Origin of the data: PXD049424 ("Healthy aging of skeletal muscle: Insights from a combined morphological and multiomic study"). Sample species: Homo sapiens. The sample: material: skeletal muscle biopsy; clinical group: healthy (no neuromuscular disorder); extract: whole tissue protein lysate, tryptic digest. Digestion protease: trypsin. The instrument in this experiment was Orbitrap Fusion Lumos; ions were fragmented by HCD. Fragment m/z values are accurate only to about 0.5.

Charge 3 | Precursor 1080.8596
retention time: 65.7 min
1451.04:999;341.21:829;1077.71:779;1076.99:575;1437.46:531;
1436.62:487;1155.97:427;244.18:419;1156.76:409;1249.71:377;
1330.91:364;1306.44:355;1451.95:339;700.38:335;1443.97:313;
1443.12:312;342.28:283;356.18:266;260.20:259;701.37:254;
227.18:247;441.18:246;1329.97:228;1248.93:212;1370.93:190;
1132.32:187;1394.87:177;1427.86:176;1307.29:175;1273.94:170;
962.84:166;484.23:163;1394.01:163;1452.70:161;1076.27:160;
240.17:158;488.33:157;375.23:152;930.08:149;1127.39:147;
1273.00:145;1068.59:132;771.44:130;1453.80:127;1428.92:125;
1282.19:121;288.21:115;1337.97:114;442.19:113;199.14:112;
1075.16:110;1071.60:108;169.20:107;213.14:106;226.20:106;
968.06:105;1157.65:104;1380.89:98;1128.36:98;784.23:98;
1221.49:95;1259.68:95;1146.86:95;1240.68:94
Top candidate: unknown
Neutral mass: 3239.557 Da